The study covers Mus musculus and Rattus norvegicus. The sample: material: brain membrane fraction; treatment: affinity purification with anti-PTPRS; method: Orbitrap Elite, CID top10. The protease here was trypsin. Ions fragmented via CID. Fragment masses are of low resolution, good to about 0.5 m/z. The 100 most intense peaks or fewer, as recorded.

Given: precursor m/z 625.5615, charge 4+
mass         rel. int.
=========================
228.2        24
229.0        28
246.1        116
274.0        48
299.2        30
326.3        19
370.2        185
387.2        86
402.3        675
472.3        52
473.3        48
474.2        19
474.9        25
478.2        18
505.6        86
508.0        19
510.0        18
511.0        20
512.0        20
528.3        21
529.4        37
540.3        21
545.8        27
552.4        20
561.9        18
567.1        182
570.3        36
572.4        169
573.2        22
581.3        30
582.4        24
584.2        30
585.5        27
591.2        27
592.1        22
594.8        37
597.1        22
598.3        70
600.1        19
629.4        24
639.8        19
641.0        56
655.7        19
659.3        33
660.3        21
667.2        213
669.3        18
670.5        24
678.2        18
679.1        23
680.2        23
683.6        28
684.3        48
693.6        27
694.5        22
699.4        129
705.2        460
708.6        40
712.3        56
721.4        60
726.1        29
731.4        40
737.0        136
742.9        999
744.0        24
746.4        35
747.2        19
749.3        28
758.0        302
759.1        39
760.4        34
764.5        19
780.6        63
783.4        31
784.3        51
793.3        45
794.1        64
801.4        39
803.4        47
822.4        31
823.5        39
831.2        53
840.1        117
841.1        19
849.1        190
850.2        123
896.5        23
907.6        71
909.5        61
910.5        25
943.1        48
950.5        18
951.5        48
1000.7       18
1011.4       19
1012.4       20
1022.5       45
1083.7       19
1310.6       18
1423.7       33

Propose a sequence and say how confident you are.
C[+57.0215]LLNNADLAPHHPKDPVEM[+15.9949]RR - 99%

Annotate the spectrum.
803.4  y6
402.3  y6(2+)
572.4  y9(2+)
641.0  y10(2+)
758.0  y12(2+)
505.6  y12(3+)
567.1  y14(3+)
907.6  y15(2+)
943.1  y16(2+)
667.2  y17(3+)
705.2  y18(3+)
742.9  y19(3+)
274.0  b2
387.2  b3
801.4  b7
849.1  b15(2+)
370.2  b3-NH3
783.4  b7-H2O
896.5  b8-H2O
840.1  b15-H2O(2+)
246.1  a2
699.4  y18-H2O(3+) or y18-NH3(3+)
737.0  y19-H2O(3+) or y19-NH3(3+)

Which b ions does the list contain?
b2, b3, b7 and b15.

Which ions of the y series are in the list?
y6, y9, y10, y12, y14, y15, y16, y17, y18 and y19.